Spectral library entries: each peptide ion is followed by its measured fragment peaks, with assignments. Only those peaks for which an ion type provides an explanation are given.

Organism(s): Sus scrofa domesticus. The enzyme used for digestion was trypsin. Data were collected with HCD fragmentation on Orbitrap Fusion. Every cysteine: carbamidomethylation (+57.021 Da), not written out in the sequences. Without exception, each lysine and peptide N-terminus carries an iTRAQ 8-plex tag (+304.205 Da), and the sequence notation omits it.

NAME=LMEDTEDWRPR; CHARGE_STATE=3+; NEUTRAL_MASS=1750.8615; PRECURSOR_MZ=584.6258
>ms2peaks
{159.092, 10.6} "Imm-W";
{175.120, 15.7} "y1";
{254.161, 2.9} "y2-18";
{255.145, 8.0} "y2-17";
{261.091, 3.4} "int ME";
{272.172, 29.0} "y2";
{299.168, 4.9} "y4-17^2+";
{307.681, 100.0} "y4^2+";
{328.114, 2.9} "int EDT-18";
{343.189, 3.9} "int WR";
{346.126, 3.0} "int EDT";
{365.194, 6.2} "y5^2+";
{390.298, 5.8} "a1";
{411.248, 7.1} "y3-17";
{418.293, 43.2} "b1";
{480.240, 23.2} "y7^2+";
{521.339, 3.4} "a2";
{537.753, 3.8} "y8^2+";
{549.334, 13.2} "b2";
{597.328, 16.5} "y4-17";
{614.354, 14.0} "y4";
{667.795, 4.9} "y10^2+";
{678.378, 6.3} "b3";
{712.356, 8.6} "y5-17";
{729.383, 3.2} "y5";
{793.404, 12.3} "b4";
{841.398, 4.1} "y6-17";
{942.450, 3.2} "y7-17";
{1138.523, 4.3} "b7"
Reliability: 0.99